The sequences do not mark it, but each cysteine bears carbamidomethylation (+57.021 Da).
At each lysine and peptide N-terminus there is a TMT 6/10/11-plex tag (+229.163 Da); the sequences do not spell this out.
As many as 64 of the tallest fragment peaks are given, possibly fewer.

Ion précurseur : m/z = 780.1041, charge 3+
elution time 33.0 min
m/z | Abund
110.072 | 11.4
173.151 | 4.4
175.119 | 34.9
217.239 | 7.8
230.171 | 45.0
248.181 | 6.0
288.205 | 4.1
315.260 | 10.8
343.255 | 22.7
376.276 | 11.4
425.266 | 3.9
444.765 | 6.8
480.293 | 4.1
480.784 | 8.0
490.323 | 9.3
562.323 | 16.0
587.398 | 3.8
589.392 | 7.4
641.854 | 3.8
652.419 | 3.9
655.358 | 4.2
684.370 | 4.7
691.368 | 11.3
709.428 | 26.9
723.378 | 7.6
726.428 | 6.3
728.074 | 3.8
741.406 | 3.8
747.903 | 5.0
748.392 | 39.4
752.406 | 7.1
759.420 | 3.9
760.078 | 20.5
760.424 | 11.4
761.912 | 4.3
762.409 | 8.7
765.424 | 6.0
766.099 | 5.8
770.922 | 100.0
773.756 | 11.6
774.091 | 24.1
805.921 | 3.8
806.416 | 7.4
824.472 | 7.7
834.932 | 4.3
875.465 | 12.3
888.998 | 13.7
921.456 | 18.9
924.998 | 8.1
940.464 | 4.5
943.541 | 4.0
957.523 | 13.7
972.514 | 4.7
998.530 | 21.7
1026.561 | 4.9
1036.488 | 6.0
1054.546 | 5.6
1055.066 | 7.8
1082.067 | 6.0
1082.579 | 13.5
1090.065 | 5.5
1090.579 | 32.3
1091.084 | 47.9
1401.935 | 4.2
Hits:
- IFVGGIKEDTEEHHLR | low
- LFVGGIKEDTEEHHLR | low
Mass alone cannot separate the I and L versions.
Explained peaks (best match):
  175.119 y1 +R
  288.205 y2 +L
  425.266 y3 +H
  562.323 y4 +H
  691.368 y5 +E
  921.456 y7 +TE
  1036.488 y8 +D
  875.465 y13++
  924.998 y14++ +V
  998.530 y15++ +F
  343.255 b1 +I
  490.323 b2 +F
  589.392 b3 +V
  587.398 b7++
  709.428 b9++ +ED
  824.472 b11++ +TE
  888.998 b12++ +E
  957.523 b13++ +H
  1082.579 b15++ +HL
  315.260 a1
  774.091 p-H2O+++
  110.072 H immonium
  230.171 tag ion

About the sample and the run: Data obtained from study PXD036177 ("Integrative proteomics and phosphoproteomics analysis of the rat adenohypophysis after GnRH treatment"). Sample origin: Rattus norvegicus. Conditions of this sample: material: adenohypophysis; multiplexed conditions: negative control and GnRH (gonadorelin) treated. Protease for the digest: trypsin. The instrument was Q Exactive HF, and the fragmentation method was HCD.